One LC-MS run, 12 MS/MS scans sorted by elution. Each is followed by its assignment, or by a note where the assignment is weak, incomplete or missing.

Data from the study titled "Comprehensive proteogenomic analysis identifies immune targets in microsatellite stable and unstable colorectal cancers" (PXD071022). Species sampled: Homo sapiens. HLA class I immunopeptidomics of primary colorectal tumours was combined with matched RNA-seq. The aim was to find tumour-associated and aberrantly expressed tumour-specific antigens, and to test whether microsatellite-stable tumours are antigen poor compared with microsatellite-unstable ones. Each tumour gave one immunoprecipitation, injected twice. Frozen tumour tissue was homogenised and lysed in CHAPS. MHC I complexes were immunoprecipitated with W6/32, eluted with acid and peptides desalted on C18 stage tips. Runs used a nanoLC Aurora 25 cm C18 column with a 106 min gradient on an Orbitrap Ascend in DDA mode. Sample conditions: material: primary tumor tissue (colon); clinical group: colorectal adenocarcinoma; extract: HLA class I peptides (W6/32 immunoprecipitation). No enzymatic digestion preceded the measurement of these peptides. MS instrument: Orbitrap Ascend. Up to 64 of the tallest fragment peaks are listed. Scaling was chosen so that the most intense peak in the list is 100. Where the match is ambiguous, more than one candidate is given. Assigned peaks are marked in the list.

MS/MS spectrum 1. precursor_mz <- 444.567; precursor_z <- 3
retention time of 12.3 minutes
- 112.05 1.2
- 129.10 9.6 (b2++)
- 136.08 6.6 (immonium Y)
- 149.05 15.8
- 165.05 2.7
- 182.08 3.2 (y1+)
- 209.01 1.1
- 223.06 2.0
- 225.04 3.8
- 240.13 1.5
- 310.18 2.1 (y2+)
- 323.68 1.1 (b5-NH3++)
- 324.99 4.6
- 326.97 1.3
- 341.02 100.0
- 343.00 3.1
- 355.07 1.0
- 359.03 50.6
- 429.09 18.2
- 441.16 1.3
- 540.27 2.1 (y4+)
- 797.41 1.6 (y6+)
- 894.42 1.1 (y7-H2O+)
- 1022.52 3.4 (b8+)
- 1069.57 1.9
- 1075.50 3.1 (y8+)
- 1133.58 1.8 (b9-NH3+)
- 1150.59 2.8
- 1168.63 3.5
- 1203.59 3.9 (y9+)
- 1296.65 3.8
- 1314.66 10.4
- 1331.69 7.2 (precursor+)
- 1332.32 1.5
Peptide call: KKYDKETEKY
Probability correct: 99%
PTMs: none | Chemical formula: C60H94N14O20 | Stretches of unproven order: Y3-D4, K5-E6, T7-E8

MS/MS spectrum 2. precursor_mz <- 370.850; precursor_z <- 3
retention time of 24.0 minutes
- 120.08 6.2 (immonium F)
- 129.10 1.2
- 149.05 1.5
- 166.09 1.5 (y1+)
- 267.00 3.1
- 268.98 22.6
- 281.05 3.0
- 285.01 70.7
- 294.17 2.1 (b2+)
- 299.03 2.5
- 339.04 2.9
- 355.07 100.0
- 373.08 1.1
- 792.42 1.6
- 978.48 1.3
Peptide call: RHFSKSDSF
Probability correct: 90%
PTMs: none | Chemical formula: C49H71N15O15 | Stretches of unproven order: R1-H2, F3-S8

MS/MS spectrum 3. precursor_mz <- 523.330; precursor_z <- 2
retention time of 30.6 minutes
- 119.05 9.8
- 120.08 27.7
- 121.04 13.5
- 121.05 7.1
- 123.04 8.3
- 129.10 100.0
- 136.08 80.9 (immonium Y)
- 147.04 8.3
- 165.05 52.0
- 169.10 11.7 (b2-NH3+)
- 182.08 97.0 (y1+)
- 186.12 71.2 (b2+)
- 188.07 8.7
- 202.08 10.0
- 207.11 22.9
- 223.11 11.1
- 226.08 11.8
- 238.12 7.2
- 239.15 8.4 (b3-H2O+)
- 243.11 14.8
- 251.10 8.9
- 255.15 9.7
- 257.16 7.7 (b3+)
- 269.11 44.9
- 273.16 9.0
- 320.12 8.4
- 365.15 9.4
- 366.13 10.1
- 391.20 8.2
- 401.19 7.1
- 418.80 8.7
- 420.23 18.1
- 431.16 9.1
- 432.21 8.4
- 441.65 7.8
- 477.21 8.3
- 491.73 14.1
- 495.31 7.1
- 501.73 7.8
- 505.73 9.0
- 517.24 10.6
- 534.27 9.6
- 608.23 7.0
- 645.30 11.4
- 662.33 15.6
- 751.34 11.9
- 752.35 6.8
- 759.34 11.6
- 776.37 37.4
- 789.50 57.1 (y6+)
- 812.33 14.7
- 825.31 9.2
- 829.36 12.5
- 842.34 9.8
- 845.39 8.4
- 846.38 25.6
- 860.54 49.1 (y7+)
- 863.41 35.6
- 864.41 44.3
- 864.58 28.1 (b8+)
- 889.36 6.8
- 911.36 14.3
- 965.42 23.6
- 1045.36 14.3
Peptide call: GKAPKRLIY
Probability correct: 90%
PTMs: none | Chemical formula: C49H84N14O11 | Stretches of unproven order: G1-K2, P4-I8
Probable second peptide in the scan: GKSFNQNSY, 2+, precursor 522.74. Ions: y2+ 269.11, b3+ 273.16, b4+ 420.23, b5+ 534.27, b6+ 662.33, b7+ 776.37

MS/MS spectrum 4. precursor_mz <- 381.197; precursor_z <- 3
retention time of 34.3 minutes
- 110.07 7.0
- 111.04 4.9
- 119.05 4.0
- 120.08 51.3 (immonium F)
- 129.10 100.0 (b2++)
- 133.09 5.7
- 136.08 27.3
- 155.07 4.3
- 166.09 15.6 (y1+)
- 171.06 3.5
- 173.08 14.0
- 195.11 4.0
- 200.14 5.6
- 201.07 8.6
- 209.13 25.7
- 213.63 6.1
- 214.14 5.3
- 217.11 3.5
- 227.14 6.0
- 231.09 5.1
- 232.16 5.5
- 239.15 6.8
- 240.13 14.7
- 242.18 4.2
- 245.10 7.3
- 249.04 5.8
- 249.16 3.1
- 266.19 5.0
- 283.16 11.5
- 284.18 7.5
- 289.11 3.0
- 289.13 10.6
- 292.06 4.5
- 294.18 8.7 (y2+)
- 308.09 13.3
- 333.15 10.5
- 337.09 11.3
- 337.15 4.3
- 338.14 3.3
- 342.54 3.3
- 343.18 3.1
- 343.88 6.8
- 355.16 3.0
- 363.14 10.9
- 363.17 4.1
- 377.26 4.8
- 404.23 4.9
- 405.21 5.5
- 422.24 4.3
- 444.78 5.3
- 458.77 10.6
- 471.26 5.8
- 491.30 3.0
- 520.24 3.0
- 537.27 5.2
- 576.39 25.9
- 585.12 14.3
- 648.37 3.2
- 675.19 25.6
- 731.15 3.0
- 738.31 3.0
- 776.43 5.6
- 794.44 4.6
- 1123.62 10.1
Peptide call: KKMMEEAKF
Probability correct: 75%

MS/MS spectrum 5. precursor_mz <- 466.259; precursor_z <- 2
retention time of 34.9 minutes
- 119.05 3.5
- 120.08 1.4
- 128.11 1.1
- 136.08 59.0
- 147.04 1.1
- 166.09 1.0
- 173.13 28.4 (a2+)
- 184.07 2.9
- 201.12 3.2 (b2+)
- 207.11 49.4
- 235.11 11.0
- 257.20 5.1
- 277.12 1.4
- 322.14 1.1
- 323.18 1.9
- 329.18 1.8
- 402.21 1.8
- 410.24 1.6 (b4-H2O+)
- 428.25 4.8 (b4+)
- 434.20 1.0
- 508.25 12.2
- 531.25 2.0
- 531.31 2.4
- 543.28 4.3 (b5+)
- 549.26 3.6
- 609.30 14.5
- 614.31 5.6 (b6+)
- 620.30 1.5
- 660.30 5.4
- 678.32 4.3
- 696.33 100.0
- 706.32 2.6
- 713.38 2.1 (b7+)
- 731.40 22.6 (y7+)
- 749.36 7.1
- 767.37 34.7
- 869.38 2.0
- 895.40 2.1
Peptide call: SLLNDAVTV
Probability correct: 60%
Also possible: SILNDAVSI 35%

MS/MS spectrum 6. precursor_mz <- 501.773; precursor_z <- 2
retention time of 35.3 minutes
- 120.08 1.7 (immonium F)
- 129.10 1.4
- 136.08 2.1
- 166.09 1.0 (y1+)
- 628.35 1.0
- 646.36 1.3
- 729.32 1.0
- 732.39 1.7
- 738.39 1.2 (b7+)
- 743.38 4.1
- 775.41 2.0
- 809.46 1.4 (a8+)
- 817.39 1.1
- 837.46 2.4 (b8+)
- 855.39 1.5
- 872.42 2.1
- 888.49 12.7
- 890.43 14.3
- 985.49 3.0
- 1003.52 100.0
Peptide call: TKIHNGSVF
Probability correct: 90%
PTMs: none | Chemical formula: C45H71N13O13 | Stretches of unproven order: T1-S7

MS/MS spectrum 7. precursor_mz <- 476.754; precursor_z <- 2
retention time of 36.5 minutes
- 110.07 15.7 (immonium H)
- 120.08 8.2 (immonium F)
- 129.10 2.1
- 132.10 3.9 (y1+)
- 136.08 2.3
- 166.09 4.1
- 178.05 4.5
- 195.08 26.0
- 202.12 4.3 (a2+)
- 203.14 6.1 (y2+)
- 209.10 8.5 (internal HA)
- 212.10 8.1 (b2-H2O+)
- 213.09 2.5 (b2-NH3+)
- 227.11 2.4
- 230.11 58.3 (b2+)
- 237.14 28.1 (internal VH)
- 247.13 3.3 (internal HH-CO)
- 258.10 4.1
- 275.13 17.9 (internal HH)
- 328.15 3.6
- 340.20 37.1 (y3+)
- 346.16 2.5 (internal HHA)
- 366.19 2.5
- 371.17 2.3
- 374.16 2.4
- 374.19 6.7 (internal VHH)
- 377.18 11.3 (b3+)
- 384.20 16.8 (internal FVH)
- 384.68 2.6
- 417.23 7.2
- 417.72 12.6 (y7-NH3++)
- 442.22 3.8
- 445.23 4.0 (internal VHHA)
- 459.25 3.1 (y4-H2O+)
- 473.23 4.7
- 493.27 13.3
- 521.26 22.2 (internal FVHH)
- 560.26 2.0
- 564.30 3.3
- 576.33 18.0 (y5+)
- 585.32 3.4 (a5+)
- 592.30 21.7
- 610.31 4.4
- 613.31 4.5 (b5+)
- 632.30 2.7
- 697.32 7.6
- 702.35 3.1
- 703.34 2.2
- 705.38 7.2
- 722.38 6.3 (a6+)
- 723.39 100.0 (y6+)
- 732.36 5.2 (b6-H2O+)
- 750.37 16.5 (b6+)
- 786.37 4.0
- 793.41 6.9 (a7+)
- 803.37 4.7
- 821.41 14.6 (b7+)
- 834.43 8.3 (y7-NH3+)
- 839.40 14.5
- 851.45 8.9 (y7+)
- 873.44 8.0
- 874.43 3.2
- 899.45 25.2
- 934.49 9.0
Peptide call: TQFVHHAL
Probability correct: 99%
PTMs: none | Chemical formula: C44H65N13O11 | Stretches of unproven order: V4-H5

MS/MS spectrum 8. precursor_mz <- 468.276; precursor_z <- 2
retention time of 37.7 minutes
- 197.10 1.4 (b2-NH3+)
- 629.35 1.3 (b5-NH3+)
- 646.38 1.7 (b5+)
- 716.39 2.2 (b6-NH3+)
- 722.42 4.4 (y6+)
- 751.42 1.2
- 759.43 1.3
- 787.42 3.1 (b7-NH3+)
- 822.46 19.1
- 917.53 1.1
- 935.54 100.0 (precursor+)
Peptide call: GRYIRSAL
Probability correct: 90%
PTMs: none | Chemical formula: C41H70N14O11 | Stretches of unproven order: G1-R2, Y3-R5, S6-L8

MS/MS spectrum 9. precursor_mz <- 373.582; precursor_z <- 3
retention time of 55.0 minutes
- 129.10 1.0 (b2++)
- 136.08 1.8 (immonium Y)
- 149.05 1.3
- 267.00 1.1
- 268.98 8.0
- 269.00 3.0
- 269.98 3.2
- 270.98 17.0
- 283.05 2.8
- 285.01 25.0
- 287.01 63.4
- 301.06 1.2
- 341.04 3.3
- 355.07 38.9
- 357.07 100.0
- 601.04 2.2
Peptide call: KKYKNIVLL
Probability correct: 60%

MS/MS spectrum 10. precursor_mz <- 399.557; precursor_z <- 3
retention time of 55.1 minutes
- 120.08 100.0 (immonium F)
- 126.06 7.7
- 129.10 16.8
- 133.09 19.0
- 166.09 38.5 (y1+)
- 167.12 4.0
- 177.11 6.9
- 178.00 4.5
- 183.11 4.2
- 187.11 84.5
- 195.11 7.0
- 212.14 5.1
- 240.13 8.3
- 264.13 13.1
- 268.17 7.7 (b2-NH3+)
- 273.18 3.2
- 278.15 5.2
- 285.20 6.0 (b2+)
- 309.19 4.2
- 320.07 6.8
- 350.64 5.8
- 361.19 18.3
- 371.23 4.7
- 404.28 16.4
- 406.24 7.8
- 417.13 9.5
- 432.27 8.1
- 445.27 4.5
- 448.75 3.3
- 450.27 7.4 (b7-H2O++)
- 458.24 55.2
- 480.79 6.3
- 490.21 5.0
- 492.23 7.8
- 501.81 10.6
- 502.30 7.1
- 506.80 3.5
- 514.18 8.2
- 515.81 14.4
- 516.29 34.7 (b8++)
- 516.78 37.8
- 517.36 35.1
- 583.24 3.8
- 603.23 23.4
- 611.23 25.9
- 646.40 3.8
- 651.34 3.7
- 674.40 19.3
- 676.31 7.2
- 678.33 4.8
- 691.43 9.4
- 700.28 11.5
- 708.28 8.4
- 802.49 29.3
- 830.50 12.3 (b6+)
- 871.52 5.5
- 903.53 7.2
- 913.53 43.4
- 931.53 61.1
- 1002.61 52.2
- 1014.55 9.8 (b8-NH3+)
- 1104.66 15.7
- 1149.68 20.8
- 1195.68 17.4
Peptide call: RKREIFSNF
Probability correct: 90%
PTMs: none | Chemical formula: C54H85N17O14 | Stretches of unproven order: R1-K2, R3-F6, S7-N8
Probable second peptide in the scan: RKFLEKEVF, 3+, precursor 399.23. Ions: b3+ 432.27, y5+ 651.34, b5+ 674.40, b6+ 802.49, b7+ 931.53

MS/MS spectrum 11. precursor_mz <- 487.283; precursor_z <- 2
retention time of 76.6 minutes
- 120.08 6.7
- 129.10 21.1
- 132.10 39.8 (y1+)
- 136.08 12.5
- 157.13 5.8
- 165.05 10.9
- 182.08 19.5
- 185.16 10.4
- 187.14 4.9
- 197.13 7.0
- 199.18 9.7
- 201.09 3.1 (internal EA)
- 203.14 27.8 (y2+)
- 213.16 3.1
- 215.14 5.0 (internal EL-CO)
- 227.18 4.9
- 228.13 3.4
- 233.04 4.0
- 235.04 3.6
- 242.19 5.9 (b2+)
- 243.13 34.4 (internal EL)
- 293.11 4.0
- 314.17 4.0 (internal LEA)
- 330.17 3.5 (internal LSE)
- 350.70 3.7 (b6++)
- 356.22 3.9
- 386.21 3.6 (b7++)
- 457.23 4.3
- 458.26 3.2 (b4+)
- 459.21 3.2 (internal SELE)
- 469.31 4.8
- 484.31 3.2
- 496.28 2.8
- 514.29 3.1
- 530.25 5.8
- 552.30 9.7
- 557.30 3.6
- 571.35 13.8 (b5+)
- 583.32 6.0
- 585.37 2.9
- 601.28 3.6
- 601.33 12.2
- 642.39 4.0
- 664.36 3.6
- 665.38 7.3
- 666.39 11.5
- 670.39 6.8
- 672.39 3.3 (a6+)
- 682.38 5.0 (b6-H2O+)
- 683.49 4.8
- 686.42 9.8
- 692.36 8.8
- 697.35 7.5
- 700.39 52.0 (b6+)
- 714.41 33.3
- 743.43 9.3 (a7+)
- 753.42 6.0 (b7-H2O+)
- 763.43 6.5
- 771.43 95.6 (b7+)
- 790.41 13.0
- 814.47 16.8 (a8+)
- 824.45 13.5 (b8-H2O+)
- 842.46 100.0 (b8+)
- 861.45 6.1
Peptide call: KLSELEAAL
Probability correct: 99%
PTMs: none | Chemical formula: C43H76N10O15 | Stretches of unproven order: K1-L2, S3-E4

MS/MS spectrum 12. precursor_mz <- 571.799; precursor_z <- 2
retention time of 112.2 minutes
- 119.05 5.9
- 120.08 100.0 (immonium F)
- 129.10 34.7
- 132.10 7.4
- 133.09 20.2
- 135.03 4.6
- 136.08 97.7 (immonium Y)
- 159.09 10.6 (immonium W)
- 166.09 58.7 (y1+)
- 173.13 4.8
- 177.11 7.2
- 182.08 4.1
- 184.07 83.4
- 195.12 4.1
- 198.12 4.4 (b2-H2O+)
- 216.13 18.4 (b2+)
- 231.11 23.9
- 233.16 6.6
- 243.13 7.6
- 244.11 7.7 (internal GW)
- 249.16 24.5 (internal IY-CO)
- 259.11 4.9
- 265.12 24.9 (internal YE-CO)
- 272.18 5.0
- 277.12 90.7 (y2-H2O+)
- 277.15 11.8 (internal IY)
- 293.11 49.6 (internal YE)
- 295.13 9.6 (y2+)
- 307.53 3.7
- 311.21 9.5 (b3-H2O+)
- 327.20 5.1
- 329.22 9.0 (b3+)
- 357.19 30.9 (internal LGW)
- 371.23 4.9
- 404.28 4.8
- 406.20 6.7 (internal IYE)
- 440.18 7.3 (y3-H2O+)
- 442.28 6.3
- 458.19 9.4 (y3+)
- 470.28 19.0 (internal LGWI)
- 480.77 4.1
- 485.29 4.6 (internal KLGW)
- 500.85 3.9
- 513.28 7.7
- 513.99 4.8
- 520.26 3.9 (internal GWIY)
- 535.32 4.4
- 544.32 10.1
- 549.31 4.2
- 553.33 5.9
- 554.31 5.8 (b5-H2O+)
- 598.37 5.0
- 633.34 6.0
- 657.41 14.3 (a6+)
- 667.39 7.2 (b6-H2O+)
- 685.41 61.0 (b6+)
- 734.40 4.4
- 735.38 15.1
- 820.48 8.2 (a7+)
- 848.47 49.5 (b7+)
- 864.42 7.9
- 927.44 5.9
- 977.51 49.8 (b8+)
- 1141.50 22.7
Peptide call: SKLGWIYEF
Probability correct: 99%
PTMs: none | Chemical formula: C57H79N11O14 | Stretches of unproven order: S1-K2, G4-I6